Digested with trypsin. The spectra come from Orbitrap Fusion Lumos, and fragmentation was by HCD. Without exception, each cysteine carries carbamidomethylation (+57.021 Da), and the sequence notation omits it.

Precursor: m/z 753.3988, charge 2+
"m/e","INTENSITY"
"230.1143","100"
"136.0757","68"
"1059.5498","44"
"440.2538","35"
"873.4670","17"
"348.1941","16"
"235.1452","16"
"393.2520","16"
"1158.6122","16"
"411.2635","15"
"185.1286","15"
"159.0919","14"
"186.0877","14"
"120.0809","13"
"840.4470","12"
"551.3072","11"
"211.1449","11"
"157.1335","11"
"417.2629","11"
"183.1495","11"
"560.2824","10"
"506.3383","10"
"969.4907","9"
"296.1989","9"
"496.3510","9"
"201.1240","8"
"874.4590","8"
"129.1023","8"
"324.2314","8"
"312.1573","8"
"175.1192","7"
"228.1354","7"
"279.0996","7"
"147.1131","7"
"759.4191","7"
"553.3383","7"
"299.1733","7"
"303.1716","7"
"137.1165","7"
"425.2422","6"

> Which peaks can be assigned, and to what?
417.2629 y3 +YVK(+8.01)
759.4191 y6 +NDI
873.4670 y7 +N
1059.5498 y8 +W
1158.6122 y9 +V
185.1286 b2 +LA
348.1941 b3 +Y
137.1165 y1-H2O
157.1335 a2
136.0757 Y immonium
159.0919 W immonium

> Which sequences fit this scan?
LAYVWNNDIYVK(+8.01) (very strong, 99%)

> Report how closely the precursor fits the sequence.
The calculated value is m/z 753.3976, and the resulting error is +1.6 ppm.

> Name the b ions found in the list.
b2 and b3.

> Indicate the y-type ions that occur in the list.
y3, y6, y7, y8 and y9.